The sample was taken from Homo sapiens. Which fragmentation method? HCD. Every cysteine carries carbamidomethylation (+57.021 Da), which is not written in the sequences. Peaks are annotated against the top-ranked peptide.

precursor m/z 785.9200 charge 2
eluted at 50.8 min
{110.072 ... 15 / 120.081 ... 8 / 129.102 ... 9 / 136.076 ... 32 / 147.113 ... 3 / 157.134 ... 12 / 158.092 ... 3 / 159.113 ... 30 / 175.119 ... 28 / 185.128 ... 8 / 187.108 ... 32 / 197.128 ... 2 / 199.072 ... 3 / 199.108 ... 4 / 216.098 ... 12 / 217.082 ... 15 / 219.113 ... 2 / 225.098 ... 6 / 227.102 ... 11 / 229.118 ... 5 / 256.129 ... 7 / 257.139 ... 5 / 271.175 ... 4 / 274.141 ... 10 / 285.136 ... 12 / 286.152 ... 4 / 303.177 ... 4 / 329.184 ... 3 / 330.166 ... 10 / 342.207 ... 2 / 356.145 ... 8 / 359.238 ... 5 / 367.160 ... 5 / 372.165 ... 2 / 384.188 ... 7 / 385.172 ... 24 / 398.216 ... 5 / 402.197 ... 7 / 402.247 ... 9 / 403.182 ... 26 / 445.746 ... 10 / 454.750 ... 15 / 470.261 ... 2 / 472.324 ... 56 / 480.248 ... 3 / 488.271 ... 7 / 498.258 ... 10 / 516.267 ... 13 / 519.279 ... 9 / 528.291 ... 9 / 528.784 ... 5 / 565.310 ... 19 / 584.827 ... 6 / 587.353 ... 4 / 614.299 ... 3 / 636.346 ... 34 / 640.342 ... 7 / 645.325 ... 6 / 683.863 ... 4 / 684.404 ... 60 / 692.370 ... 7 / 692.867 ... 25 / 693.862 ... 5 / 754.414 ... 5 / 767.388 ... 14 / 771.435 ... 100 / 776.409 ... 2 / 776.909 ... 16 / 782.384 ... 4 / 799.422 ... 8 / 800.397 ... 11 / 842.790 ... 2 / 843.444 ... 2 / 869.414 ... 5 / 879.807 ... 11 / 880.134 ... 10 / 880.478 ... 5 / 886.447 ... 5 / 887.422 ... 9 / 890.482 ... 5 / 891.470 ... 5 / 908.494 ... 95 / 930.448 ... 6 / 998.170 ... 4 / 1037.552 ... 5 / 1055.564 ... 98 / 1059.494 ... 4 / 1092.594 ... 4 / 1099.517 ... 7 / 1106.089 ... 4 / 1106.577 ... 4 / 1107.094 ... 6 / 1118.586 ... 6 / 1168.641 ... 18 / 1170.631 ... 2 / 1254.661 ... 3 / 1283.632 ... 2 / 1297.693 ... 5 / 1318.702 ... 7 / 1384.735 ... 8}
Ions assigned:
771.44  y_7
1055.56  y_9
908.49  y_8
684.40  y_6
472.32  y_4
187.11  b_2
159.11  a_2
175.12  y_1
403.18  b_4
692.87  y_12++
385.17  b_4-H2O
1168.64  y_10
776.91  prec-H2O++
454.75  y_8++
217.08  internal SQ(+0.98)
110.07  immonium H
516.27  b_5
157.13  internal LA-CO
285.14  internal FH
800.40  b_7
330.17  internal SQ(+0.98)I
274.14  b_3
445.75  y_8-H2O++
498.26  b_5-H2O
519.28  y_9-H2O++
887.42  b_8
528.29  y_9++
120.08  immonium F
185.13  internal LA
1384.74  y_12
488.27  a_5
640.34  y_11-H2O++
256.13  b_3-H2O
1099.52  b_10
584.83  y_10++
225.10  internal HS
645.33  b_6-H2O
1037.55  y_9-H2O
229.12  internal DL
1297.69  y_11
257.14  internal FH-CO
359.24  y_3
754.41  y_7-NH3
891.47  y_8-NH3
869.41  b_8-H2O
398.22  internal IFH
890.48  y_8-H2O
587.35  y_5
782.38  b_7-H2O
683.86  y_12-H2O++
271.18  y_2-NH3
199.07  internal SQ(+0.98)-H2O
158.09  y_1-NH3
372.17  internal FHS
1283.63  b_12
Putative peptide: SVSQ(+0.98)IFHSPDLAIR (highly likely, 90%)
Mods: deamidation on Q4 | Elemental formula: C70H111N19O22 | Calculated mass: 1569.8151 Da | Matched intensity: 75% | Protein's organism: Homo sapiens | Stretches of unproven order: S1-V2